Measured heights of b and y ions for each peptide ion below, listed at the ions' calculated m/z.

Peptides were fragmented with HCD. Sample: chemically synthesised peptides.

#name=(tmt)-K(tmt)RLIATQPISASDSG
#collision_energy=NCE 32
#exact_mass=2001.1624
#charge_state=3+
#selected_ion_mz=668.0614
• mass=163.07;height=27.0 = y2+
• mass=278.10;height=4.0 = y3+
• mass=365.13;height=3.0 = y4+
• mass=372.27;height=2.0 = b2++
• mass=436.17;height=2.0 = y5+
• mass=520.87;height=3.0 = b5++
• mass=523.20;height=2.0 = y6+
• mass=571.39;height=9.0 = b6++
• mass=635.42;height=100.0 = b7++
• mass=683.95;height=20.0 = b8++
• mass=733.34;height=2.0 = y8+
• mass=740.49;height=26.0 = b9++
• mass=784.01;height=20.0 = b10++
• mass=819.53;height=7.0 = b11++
• mass=863.04;height=3.0 = b12++
• mass=920.56;height=9.0 = b13++
• mass=962.44;height=7.0 = y10+
• mass=1269.84;height=2.0 = b7+

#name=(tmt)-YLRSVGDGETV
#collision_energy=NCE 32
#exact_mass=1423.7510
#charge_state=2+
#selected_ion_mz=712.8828
• mass=118.09;height=2.0 = y1+
• mass=219.13;height=12.0 = y2+
• mass=393.23;height=4.0 = b1+
• mass=424.76;height=2.0 = b5++
• mass=453.27;height=2.0 = b6++
• mass=506.32;height=2.0 = b2+
• mass=510.79;height=100.0 = b7++
• mass=539.30;height=3.0 = b8++
• mass=603.82;height=26.0 = b9++
• mass=654.34;height=20.0 = b10++
• mass=662.42;height=2.0 = b3+
• mass=848.52;height=1.0 = b5+
• mass=1020.57;height=2.0 = b7+
• mass=1032.53;height=2.0 = y10+
• mass=1077.59;height=1.0 = b8+
• mass=1206.63;height=4.0 = b9+

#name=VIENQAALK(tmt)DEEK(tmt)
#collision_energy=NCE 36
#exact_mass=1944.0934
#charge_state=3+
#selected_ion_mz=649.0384
• mass=213.16;height=18.2 = b2+
• mass=342.20;height=4.5 = b3+
• mass=376.28;height=22.7 = y1+
• mass=456.25;height=4.5 = b4+
• mass=505.32;height=13.6 = y2+
• mass=553.83;height=27.3 = y5++
• mass=584.30;height=100.0 = b5+
• mass=610.37;height=31.8 = y6++
• mass=634.36;height=18.2 = y3+
• mass=645.89;height=54.5 = y7++
• mass=681.41;height=61.4 = y8++
• mass=745.43;height=15.9 = y9++
• mass=749.39;height=22.7 = y4+
• mass=785.42;height=6.8 = b12++
• mass=802.46;height=27.3 = y10++
• mass=866.98;height=43.2 = y11++
• mass=1106.65;height=4.5 = y5+

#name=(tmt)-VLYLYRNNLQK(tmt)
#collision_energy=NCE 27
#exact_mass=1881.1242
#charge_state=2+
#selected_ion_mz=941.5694
• mass=329.24;height=80.0 = b1+
• mass=376.28;height=100.0 = y1+
• mass=442.32;height=41.0 = b2+
• mass=504.33;height=35.0 = y2+
• mass=605.39;height=22.0 = b3+
• mass=617.42;height=24.0 = y3+
• mass=718.47;height=20.0 = b4+
• mass=753.94;height=47.0 = b10++
• mass=845.50;height=24.0 = y5+
• mass=881.53;height=23.0 = b5+
• mass=1001.61;height=23.0 = y6+
• mass=1037.63;height=22.0 = b6+
• mass=1164.67;height=23.0 = y7+
• mass=1440.82;height=28.0 = y9+
• mass=1506.86;height=26.0 = b10+
• mass=1553.90;height=24.0 = y10+

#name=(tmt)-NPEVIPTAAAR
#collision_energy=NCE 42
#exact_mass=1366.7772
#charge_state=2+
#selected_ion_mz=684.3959
• mass=175.12;height=66.0 = y1+
• mass=246.16;height=8.0 = y2+
• mass=317.19;height=6.0 = y3+
• mass=344.21;height=100.0 = b1+
• mass=388.23;height=9.0 = y4+
• mass=441.27;height=5.0 = b2+
• mass=489.28;height=3.0 = y5+
• mass=570.31;height=49.0 = b3+
• mass=586.33;height=34.0 = y6+
• mass=669.38;height=42.0 = b4+
• mass=699.41;height=9.0 = y7+
• mass=782.46;height=21.0 = b5+
• mass=798.48;height=15.0 = y8+
• mass=927.53;height=4.0 = y9+
• mass=980.56;height=3.0 = b7+
• mass=1024.58;height=27.0 = y10+

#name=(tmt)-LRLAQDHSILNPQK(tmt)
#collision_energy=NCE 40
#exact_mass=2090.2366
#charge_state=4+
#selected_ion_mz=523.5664
• mass=250.18;height=1.0 = b2++
• mass=301.20;height=32.0 = y3++
• mass=343.25;height=1.0 = b1+
• mass=355.21;height=16.0 = b7+++
• mass=376.28;height=50.0 = y1+
• mass=384.22;height=19.0 = b8+++
• mass=406.27;height=2.0 = b5++
• mass=463.78;height=100.0 = b6++
• mass=499.36;height=1.0 = b2+
• mass=504.33;height=33.0 = y2+
• mass=532.31;height=46.0 = b7++
• mass=575.83;height=58.0 = b8++
• mass=601.39;height=45.0 = y3+
• mass=632.37;height=11.0 = b9++
• mass=688.91;height=3.0 = b10++
• mass=715.43;height=5.0 = y4+
• mass=745.94;height=4.0 = b11++
• mass=811.54;height=2.0 = b5+
• mass=926.56;height=10.0 = b6+
• mass=1063.62;height=1.0 = b7+